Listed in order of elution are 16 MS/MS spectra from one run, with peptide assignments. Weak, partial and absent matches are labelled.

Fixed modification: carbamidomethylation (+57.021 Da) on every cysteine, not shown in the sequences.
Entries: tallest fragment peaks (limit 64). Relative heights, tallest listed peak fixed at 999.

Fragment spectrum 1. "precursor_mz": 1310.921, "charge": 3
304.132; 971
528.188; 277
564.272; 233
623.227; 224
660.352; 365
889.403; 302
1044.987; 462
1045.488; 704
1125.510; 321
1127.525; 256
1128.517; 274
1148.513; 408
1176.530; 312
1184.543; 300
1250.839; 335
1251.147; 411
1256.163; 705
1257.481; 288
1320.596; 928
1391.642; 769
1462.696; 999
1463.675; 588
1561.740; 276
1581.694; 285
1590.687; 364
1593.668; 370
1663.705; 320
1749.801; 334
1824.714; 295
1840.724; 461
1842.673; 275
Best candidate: DTYQDKPQQTDCISCPNGASTVAAGSSSLNDCGAKPK as its M+2 isotope (likely); DTYQDKPQQTDCISCPN[+0.9840]GASTVAAGSSSLNDCGAKPK as its M+1 isotope (unlikely)
Either deamidation, or the instrument picked a heavier isotope.
Fragment matches under the best match:
* 660.352 = y_6
* 889.403 = y_8 +ND
* 1320.596 = y_13
* 1391.642 = y_14 +A
* 1462.696 = y_15 +A
* 1561.740 = y_16 +V
* 1749.801 = y_18 +ST
* 1044.987 = y_22(2+)
* 623.227 = b_5
* 1593.668 = b_13
* 1840.724 = b_15 +SC
* 1663.705 = b_14-NH3
* 1045.488 = y_22(2+) M+1

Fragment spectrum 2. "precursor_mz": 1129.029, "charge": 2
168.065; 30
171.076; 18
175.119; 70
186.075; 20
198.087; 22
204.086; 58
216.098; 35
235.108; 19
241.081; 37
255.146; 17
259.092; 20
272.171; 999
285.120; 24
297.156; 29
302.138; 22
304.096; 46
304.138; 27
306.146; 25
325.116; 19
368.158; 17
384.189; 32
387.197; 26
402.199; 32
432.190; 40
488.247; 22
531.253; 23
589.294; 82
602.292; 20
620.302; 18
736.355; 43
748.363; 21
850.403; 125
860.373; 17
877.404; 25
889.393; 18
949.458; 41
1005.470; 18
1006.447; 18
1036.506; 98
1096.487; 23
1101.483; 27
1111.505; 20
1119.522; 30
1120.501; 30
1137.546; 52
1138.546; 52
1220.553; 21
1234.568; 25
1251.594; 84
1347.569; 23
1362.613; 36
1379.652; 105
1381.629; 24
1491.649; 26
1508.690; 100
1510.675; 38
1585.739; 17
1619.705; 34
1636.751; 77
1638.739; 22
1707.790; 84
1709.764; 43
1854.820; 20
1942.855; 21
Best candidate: VSQSFAQEQNTSVNFTTDPR as its M+1 isotope (confident)
Fragment matches:
* 175.119 = y_1 +R
* 272.171 = y_2 +P
* 387.197 = y_3 +D
* 488.247 = y_4 +T
* 589.294 = y_5 +T
* 736.355 = y_6 +F
* 850.403 = y_7 +N
* 1036.506 = y_9 +SV
* 1137.546 = y_10 +T
* 1251.594 = y_11 +N
* 1379.652 = y_12 +Q
* 1508.690 = y_13 +E
* 1636.751 = y_14 +Q
* 1707.790 = y_15 +A
* 402.199 = b_4
* 620.302 = b_6 +FA
* 748.363 = b_7 +Q
* 877.404 = b_8 +E
* 1005.470 = b_9 +Q
* 1220.553 = b_11 +NT
* 255.146 = y_2-NH3
* 1234.568 = y_11-NH3
* 1362.613 = y_12-NH3
* 297.156 = b_3-H2O
* 384.189 = b_4-H2O
* 531.253 = b_5-H2O
* 602.292 = b_6-H2O
* 860.373 = b_8-NH3
* 1101.483 = b_10-H2O
* 198.087 = internal SQ-H2O
* 216.098 = internal SQ
* 235.108 = internal SF
* 306.146 = internal SFA
* 1138.546 = y_10 M+1

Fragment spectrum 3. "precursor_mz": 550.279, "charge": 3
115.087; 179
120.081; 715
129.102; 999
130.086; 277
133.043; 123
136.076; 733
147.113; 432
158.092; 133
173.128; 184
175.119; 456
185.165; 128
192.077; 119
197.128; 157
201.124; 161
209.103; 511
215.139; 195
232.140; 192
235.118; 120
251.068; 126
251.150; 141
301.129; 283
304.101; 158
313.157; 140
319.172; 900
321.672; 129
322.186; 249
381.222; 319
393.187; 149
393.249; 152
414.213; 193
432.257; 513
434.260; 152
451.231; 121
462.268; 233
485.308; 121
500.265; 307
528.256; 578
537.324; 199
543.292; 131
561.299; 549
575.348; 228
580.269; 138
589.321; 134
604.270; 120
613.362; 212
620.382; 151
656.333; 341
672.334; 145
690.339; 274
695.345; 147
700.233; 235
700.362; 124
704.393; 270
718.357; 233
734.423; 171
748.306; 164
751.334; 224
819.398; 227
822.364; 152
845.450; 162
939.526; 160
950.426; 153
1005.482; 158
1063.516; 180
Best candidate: YHLNPCQNGGIFVK as its M+2 isotope (confident)
Fragment matches:
* 147.113 = y_1 +K
* 393.249 = y_3 +FV
* 197.128 = y_3(2+)
* 620.382 = y_6 +GGI
* 734.423 = y_7 +N
* 301.129 = b_2 +YH
* 414.213 = b_3 +L
* 528.256 = b_4 +N
* 313.157 = b_5(2+) +P
* 129.102 = y_1-H2O
* 130.086 = y_1-NH3
* 845.450 = y_8-NH3
* 1005.482 = y_9-NH3
* 500.265 = a_4
* 120.081 = Imm-F
* 133.043 = Imm-C(cam)
* 136.076 = Imm-Y

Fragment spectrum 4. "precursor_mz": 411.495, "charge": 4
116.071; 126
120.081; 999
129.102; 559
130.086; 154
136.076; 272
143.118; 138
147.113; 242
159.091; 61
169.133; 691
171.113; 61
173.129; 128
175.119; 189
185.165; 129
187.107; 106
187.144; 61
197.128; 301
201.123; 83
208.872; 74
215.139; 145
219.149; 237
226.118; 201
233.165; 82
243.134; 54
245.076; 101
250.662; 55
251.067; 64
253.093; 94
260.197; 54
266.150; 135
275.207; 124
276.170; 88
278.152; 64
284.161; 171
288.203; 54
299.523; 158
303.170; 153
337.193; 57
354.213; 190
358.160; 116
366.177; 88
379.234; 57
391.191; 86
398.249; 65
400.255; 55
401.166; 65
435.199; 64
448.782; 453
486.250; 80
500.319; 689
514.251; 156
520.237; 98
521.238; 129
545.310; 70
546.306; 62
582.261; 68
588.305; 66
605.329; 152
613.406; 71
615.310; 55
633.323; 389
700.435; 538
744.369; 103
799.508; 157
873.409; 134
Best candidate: FKDEIIPVSIPQKK as its M+1 isotope (confident)
Fragment matches:
* 147.113 = y_1 +K
* 275.207 = y_2 +K
* 500.319 = y_4 +PQ
* 250.662 = y_4(2+)
* 613.406 = y_5 +I
* 700.435 = y_6 +S
* 799.508 = y_7 +V
* 400.255 = y_7(2+)
* 448.782 = y_8(2+) +P
* 299.523 = y_8(3+)
* 276.170 = b_2 +FK
* 520.237 = b_4 +DE
* 633.323 = b_5 +I
* 129.102 = y_1-H2O
* 130.086 = y_1-NH3
* 615.310 = b_5-H2O
* 605.329 = a_5
* 169.133 = internal PV-CO
* 173.129 = internal SI-CO
* 187.107 = internal VS
* 197.128 = internal PV
* 201.123 = internal SI
* 215.139 = internal EI-CO
* 226.118 = internal PQ
* 243.134 = internal EI
* 245.076 = internal DE
* 266.150 = internal PVS-H2O
* 284.161 = internal PVS
* 354.213 = internal PQK
* 358.160 = internal DEI
* 120.081 = Imm-F
* 521.238 = b_4 M+1

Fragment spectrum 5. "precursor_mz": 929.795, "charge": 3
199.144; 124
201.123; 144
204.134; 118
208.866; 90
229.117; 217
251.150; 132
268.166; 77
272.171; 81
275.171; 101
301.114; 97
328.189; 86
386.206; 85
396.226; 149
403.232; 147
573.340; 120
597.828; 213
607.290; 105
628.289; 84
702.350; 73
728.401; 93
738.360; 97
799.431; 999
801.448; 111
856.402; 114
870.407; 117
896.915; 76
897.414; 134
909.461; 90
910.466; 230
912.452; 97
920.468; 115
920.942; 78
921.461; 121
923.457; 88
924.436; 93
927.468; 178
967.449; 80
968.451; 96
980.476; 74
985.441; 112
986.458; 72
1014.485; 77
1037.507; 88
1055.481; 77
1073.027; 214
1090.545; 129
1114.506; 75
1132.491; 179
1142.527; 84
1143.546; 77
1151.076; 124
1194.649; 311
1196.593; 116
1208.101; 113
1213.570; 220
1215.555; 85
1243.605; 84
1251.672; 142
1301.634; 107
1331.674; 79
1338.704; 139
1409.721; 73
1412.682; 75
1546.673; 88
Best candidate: VEVGQDLDASQAYASGPGLQPEGIQAGK as its M+2 isotope (confident)
Fragment matches:
* 204.134 = y_2 +GK
* 275.171 = y_3 +A
* 403.232 = y_4 +Q
* 573.340 = y_6 +GI
* 799.431 = y_8 +PE
* 1194.649 = y_12
* 597.828 = y_12(2+)
* 1251.672 = y_13 +G
* 1338.704 = y_14 +S
* 1409.721 = y_15 +A
* 229.117 = b_2 +VE
* 328.189 = b_3 +V
* 628.289 = b_6 +GQD
* 856.402 = b_8 +LD
* 1014.485 = b_10 +AS
* 1142.527 = b_11 +Q
* 1213.570 = b_12 +A
* 386.206 = y_4-NH3
* 909.461 = y_9-H2O
* 910.466 = y_9-NH3
* 921.461 = y_19-NH3(2+)
* 201.123 = a_2
* 923.457 = prec-NH3(3+)
* 268.166 = internal PGL
* 301.114 = internal GQD
* 396.226 = internal PGLQ

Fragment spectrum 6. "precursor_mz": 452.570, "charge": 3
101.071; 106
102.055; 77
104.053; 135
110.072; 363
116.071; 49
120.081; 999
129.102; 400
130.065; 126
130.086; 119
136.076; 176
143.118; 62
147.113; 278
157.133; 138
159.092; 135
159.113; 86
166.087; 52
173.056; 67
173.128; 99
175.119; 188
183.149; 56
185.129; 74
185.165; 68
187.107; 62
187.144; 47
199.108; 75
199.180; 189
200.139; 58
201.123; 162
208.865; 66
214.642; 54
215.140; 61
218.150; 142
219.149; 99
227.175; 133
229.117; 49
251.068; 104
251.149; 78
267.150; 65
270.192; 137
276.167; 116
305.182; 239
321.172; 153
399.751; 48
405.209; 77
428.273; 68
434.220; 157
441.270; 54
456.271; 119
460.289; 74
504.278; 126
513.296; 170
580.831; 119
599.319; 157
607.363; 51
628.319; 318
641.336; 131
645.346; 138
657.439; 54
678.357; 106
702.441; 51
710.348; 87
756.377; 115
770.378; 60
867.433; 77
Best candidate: RLWGDQFFSAK as its M+1 isotope (confident)
Fragment matches:
* 147.113 = y_1 +K
* 218.150 = y_2 +A
* 305.182 = y_3 +S
* 599.319 = y_5 +FF
* 270.192 = b_2 +RL
* 456.271 = b_3 +W
* 513.296 = b_4 +G
* 628.319 = b_5 +D
* 756.377 = b_6 +Q
* 129.102 = y_1-H2O
* 130.086 = y_1-NH3
* 200.139 = y_2-H2O
* 201.123 = y_2-NH3
* 710.348 = y_6-NH3
* 428.273 = a_3
* 101.071 = Imm-Q
* 120.081 = Imm-F
* 159.092 = Imm-W

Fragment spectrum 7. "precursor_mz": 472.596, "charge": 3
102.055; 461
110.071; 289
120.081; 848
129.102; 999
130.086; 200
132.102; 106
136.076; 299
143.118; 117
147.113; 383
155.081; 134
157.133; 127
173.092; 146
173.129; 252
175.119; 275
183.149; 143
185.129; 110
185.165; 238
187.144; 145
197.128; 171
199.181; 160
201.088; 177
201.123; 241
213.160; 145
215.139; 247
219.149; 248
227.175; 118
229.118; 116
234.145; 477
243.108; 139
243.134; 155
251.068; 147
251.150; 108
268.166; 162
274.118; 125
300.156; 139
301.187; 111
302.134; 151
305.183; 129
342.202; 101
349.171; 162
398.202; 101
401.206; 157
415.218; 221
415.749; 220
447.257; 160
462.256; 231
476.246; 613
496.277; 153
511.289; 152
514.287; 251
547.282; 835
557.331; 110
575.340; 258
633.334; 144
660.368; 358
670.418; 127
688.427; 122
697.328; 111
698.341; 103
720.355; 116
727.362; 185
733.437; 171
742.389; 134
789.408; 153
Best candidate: KDPGLSELLLDSK as its M+1 isotope (confident)
Fragment matches:
* 147.113 = y_1 +K
* 234.145 = y_2 +S
* 349.171 = y_3 +D
* 462.256 = y_4 +L
* 575.340 = y_5 +L
* 688.427 = y_6 +L
* 398.202 = b_4
* 511.289 = b_5 +L
* 727.362 = b_7 +SE
* 129.102 = y_1-H2O
* 130.086 = y_1-NH3
* 557.331 = y_5-H2O
* 670.418 = y_6-H2O
* 102.055 = Imm-E

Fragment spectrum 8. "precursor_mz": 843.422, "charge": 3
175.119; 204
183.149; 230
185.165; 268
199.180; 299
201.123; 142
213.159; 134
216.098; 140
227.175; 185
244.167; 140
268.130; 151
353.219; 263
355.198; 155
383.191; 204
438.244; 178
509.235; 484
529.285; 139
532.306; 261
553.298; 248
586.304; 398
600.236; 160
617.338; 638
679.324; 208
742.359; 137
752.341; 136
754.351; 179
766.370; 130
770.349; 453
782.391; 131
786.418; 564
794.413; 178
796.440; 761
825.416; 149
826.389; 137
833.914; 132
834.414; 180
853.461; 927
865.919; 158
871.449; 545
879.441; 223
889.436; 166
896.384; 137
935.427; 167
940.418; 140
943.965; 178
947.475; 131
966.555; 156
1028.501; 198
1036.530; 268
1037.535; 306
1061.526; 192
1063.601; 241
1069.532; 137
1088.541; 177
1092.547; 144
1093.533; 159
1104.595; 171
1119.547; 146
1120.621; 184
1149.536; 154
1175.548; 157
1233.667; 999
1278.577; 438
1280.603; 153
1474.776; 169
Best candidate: LVQNGQGVVDALEDAPEREVMEK as its M+2 isotope (possible)
Fragment matches:
* 1088.541 = y_9
* 865.919 = y_15(2+)
* 943.965 = y_17(2+) +GV
* 1093.533 = y_20(2+) +NGQ
* 213.159 = b_2 +LV
* 796.440 = b_8
* 185.165 = a_2

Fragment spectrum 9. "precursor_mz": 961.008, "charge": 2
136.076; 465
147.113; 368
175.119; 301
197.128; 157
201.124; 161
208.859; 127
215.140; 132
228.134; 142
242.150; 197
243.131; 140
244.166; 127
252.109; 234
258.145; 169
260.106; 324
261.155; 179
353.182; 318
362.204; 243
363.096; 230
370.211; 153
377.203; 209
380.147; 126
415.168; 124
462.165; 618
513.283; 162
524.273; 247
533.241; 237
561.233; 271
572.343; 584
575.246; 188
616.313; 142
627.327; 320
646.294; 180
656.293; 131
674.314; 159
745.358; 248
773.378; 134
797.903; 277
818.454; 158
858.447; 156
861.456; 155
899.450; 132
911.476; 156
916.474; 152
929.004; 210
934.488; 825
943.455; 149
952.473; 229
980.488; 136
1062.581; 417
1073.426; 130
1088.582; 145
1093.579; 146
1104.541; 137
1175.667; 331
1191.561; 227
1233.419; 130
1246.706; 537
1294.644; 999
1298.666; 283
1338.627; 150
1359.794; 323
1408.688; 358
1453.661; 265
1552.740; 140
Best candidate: VCSDVIALKPDVVFTEK as its M+1 isotope (confident)
Fragment matches:
* 147.113 = y_1 +K
* 377.203 = y_3 +TE
* 524.273 = y_4 +F
* 934.488 = y_8
* 1062.581 = y_9 +K
* 1175.667 = y_10 +L
* 1246.706 = y_11 +A
* 1359.794 = y_12 +I
* 260.106 = b_2 +VC
* 462.165 = b_4 +SD
* 561.233 = b_5 +V
* 674.314 = b_6 +I
* 745.358 = b_7 +A
* 858.447 = b_8 +L
* 258.145 = y_2-H2O
* 916.474 = y_8-H2O
* 533.241 = a_5
* 363.096 = internal CSD

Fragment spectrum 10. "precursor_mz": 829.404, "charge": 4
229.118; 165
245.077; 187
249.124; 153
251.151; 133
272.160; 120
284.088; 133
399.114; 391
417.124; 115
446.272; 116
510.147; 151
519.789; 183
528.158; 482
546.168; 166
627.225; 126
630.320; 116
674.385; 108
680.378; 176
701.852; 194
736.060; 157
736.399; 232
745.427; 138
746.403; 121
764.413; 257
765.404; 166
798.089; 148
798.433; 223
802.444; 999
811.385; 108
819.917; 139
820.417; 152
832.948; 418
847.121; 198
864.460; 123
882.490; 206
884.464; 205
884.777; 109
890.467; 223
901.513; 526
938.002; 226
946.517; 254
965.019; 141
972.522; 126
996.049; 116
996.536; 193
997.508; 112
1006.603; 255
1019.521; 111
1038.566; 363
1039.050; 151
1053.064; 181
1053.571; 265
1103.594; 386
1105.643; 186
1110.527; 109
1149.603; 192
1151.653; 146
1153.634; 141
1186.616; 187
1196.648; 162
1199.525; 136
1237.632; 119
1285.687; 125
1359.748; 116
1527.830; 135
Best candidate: EGDDEVEFSVTNVQVHGGYVLHVGAVEGTLR as its M+2 isotope (probable)
Fragment matches:
* 446.272 = y_4
* 674.385 = y_6 +VE
* 745.427 = y_7 +A
* 802.444 = y_8 +G
* 901.513 = y_9 +V
* 1038.566 = y_10 +H
* 519.789 = y_10(2+)
* 1151.653 = y_11 +L
* 1527.830 = y_15
* 764.413 = y_15(2+)
* 832.948 = y_16(2+) +H
* 882.490 = y_17(2+) +V
* 946.517 = y_18(2+) +Q
* 996.049 = y_19(2+) +V
* 1053.064 = y_20(2+) +N
* 1103.594 = y_21(2+) +T
* 736.060 = y_21(3+)
* 1196.648 = y_23(2+) +SV
* 798.089 = y_23(3+)
* 847.121 = y_24(3+) +F
* 417.124 = b_4
* 546.168 = b_5 +E
* 938.002 = y_18-NH3(2+)
* 284.088 = b_3-H2O
* 399.114 = b_4-H2O
* 528.158 = b_5-H2O
* 627.225 = b_6-H2O
* 229.118 = internal EV
* 245.077 = internal DE
* 251.151 = internal LH
* 272.160 = internal GTL
* 736.399 = y_21(3+) M+1
* 1053.571 = y_20(2+) M+1

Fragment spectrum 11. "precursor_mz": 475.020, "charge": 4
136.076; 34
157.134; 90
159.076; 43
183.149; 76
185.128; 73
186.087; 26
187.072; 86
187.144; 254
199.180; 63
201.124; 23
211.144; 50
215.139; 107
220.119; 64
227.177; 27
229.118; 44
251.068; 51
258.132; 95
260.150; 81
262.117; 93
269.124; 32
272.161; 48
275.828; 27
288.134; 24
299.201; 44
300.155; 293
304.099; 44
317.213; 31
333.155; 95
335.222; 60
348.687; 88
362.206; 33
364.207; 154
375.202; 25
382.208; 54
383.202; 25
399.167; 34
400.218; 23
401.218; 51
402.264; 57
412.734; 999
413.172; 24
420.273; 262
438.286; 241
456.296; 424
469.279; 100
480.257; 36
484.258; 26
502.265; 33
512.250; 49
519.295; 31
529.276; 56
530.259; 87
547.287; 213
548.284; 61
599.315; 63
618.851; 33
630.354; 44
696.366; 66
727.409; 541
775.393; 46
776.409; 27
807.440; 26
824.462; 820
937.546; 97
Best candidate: TLFNALDAILPPERPTK as its M+1 isotope (confident)
Fragment matches:
* 630.354 = y_5
* 727.409 = y_6 +P
* 364.207 = y_6(2+)
* 824.462 = y_7 +P
* 412.734 = y_7(2+)
* 937.546 = y_8 +L
* 469.279 = y_8(2+)
* 618.851 = y_11(2+) +DAI
* 215.139 = b_2 +TL
* 362.206 = b_3 +F
* 547.287 = b_5 +NA
* 775.393 = b_7 +LD
* 807.440 = y_7-NH3
* 529.276 = b_5-H2O
* 530.259 = b_5-NH3
* 187.144 = a_2
* 519.295 = a_5
* 157.134 = internal AL-CO
* 159.076 = internal DA-CO
* 183.149 = internal LP-CO
* 185.128 = internal AL
* 186.087 = internal NA
* 187.072 = internal DA
* 199.180 = internal IL-CO
* 201.124 = internal LD-CO
* 211.144 = internal LP
* 227.177 = internal IL
* 229.118 = internal LD
* 262.117 = internal FN
* 300.155 = internal ALD
* 333.155 = internal FNA
* 375.202 = internal LFN
* 383.202 = internal PER
* 480.257 = internal PPER

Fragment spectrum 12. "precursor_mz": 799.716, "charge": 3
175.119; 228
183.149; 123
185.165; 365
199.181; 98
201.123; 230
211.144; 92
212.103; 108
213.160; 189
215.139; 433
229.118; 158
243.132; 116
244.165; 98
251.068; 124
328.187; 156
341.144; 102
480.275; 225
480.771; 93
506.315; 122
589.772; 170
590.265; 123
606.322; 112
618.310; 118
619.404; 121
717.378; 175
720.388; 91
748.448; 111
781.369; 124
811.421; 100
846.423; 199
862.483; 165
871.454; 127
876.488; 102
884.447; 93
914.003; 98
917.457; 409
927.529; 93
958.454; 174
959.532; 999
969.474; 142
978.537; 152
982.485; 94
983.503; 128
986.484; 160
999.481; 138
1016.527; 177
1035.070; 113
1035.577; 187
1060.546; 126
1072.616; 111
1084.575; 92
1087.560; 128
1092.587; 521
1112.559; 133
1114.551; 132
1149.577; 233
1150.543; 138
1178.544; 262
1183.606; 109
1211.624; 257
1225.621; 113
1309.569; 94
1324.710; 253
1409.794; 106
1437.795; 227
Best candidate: APTGELLEM[+15.9949]YGMAVAEVDENLK as its M+1 isotope (probable)
Fragment matches:
* 618.310 = y_5
* 717.378 = y_6 +V
* 846.423 = y_7 +E
* 917.457 = y_8 +A
* 1016.527 = y_9 +V
* 1087.560 = y_10 +A
* 811.421 = b_8
* 958.454 = b_9 +M[+15.9949]
* 1178.544 = b_11 +YG
* 1309.569 = b_12 +M
* 1150.543 = a_11

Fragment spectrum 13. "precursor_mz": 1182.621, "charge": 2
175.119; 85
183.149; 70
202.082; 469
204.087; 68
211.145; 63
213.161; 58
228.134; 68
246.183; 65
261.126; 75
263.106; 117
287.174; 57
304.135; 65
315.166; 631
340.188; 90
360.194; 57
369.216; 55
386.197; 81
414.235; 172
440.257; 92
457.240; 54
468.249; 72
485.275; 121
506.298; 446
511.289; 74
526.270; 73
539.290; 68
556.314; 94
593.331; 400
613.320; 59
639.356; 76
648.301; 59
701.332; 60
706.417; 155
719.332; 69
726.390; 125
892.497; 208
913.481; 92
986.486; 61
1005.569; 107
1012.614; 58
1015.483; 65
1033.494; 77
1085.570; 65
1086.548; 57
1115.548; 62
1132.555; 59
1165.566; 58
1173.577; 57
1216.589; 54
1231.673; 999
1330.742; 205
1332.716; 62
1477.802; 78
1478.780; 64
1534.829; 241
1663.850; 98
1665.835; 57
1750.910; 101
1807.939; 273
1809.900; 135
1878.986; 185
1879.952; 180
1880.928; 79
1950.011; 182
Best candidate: SNLVAAGSEGFVPELWLSPYVK as its M+1 isotope (confident)
Fragment matches:
* 246.183 = y_2 +VK
* 506.298 = y_4 +PY
* 593.331 = y_5 +S
* 706.417 = y_6 +L
* 892.497 = y_7 +W
* 1005.569 = y_8 +L
* 1231.673 = y_10 +PE
* 1330.742 = y_11 +V
* 1477.802 = y_12 +F
* 1534.829 = y_13 +G
* 1663.850 = y_14 +E
* 1750.910 = y_15 +S
* 1807.939 = y_16 +G
* 1878.986 = y_17 +A
* 1950.011 = y_18 +A
* 202.082 = b_2 +SN
* 315.166 = b_3 +L
* 414.235 = b_4 +V
* 485.275 = b_5 +A
* 556.314 = b_6 +A
* 613.320 = b_7 +G
* 1033.494 = b_11
* 1132.555 = b_12 +V
* 468.249 = b_5-NH3
* 539.290 = b_6-NH3
* 1015.483 = b_11-H2O
* 1115.548 = b_12-NH3
* 287.174 = a_3
* 213.161 = internal LV
* 228.134 = internal NL
* 261.126 = internal PY
* 340.188 = internal PEL
* 360.194 = internal PYV
* 526.270 = internal PELW
* 639.356 = internal PELWL

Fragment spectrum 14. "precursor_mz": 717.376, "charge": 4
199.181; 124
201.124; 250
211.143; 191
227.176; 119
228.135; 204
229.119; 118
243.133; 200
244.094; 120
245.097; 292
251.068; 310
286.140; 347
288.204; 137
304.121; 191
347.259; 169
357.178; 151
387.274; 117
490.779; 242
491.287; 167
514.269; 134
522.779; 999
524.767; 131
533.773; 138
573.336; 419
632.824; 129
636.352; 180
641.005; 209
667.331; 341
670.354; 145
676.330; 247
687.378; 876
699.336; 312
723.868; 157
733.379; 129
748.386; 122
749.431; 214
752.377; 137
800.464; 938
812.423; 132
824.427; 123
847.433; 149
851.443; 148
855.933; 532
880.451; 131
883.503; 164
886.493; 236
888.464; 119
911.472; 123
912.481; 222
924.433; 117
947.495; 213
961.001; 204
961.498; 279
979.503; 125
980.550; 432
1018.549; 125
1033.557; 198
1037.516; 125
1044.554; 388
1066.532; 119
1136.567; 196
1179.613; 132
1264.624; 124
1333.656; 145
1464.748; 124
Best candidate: LGDPAEFGHLVQSIIENPM[+15.9949]LNGEVIR as its M+2 isotope (probable)
Fragment matches:
* 288.204 = y_2 +IR
* 387.274 = y_3 +V
* 573.336 = y_5 +GE
* 687.378 = y_6 +N
* 800.464 = y_7 +L
* 947.495 = y_8 +M[+15.9949]
* 1044.554 = y_9 +P
* 522.779 = y_9(2+)
* 286.140 = b_3 +LGD
* 924.433 = b_9
* 1037.516 = b_10 +L
* 1136.567 = b_11 +V
* 1264.624 = b_12 +Q
* 632.824 = b_12(2+)
* 676.330 = b_13(2+) +S
* 1464.748 = b_14 +I
* 670.354 = y_6-NH3
* 883.503 = y_8-CH4SO
* 980.550 = y_9-CH4SO
* 490.779 = y_9-CH4SO(2+)
* 514.269 = y_9-NH3(2+)
* 748.386 = y_13-H2O(2+)
* 855.933 = y_15-H2O(2+)
* 1333.656 = b_13-H2O
* 667.331 = b_13-H2O(2+)
* 723.868 = b_14-H2O(2+)
* 199.181 = internal II-CO
* 201.124 = internal SI
* 227.176 = internal II
* 228.135 = internal VQ
* 229.119 = internal EV
* 243.133 = internal IE
* 244.094 = internal EN
* 245.097 = internal PM[+15.9949]
* 357.178 = internal IEN

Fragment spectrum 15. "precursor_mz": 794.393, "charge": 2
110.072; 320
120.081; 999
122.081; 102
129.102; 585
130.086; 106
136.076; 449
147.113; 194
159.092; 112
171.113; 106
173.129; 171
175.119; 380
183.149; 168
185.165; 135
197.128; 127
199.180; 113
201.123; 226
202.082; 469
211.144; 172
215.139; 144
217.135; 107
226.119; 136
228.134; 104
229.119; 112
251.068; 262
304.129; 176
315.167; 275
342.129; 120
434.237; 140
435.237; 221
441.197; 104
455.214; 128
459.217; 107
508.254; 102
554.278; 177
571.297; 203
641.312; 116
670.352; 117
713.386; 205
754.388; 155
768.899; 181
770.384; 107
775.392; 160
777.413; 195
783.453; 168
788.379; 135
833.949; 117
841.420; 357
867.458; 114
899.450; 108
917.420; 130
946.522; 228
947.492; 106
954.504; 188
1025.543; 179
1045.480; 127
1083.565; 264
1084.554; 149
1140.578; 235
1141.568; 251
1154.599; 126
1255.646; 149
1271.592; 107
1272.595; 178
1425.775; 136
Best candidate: QGM[+15.9949]TAHYLVHTTGR (confident)
Fragment matches:
* 175.119 = y_1 +R
* 434.237 = y_4 +TTG
* 571.297 = y_5 +H
* 670.352 = y_6 +V
* 783.453 = y_7 +L
* 946.522 = y_8 +Y
* 1083.565 = y_9 +H
* 1154.599 = y_10 +A
* 1255.646 = y_11 +T
* 554.278 = y_5-NH3
* 110.072 = Imm-H
* 136.076 = Imm-Y

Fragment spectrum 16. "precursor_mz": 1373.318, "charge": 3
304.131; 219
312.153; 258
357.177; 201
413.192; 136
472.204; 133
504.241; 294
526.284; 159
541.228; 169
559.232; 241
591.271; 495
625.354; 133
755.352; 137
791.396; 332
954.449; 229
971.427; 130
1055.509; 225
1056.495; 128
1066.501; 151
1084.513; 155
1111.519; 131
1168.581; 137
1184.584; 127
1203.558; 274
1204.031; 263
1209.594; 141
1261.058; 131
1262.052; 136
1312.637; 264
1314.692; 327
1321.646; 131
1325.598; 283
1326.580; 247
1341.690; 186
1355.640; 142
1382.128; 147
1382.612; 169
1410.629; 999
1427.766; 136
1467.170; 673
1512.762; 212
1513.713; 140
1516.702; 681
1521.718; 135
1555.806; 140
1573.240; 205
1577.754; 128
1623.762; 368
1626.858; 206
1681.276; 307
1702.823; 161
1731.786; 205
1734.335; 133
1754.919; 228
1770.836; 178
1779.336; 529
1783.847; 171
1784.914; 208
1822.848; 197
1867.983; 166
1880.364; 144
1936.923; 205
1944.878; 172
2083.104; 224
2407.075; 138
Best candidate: VQEDSPVDTIVLGLEDCFAEDRDTVGSLTYSISGGNEK as its M+2 isotope (confident)
Fragment matches:
* 504.241 = y_5
* 591.271 = y_6 +S
* 791.396 = y_8 +SI
* 954.449 = y_9 +Y
* 1055.509 = y_10 +T
* 1168.581 = y_11 +L
* 1312.637 = y_13 +GS
* 1512.762 = y_15 +TV
* 1783.847 = y_17 +RD
* 1203.558 = y_22(2+)
* 1261.058 = y_23(2+) +D
* 1325.598 = y_24(2+) +E
* 1382.128 = y_25(2+) +L
* 1410.629 = y_26(2+) +G
* 1467.170 = y_27(2+) +L
* 1516.702 = y_28(2+) +V
* 1573.240 = y_29(2+) +I
* 1623.762 = y_30(2+) +T
* 1681.276 = y_31(2+) +D
* 1779.336 = y_33(2+) +PV
* 1822.848 = y_34(2+) +S
* 1880.364 = y_35(2+) +D
* 1944.878 = y_36(2+) +E
* 357.177 = b_3 +VQE
* 472.204 = b_4 +D
* 559.232 = b_5 +S
* 755.352 = b_7 +PV
* 971.427 = b_9 +DT
* 1084.513 = b_10 +I
* 1770.836 = y_33-NH3(2+)
* 541.228 = b_5-H2O
* 1066.501 = b_10-H2O
* 312.153 = internal PVD
* 526.284 = internal PVDTI
* 625.354 = internal PVDTIV

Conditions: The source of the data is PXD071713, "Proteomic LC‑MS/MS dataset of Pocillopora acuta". The sample was prepared from Pocillopora acuta. The protease here was trypsin. Peptides were fragmented with HCD and the spectra were recorded on Q Exactive HF.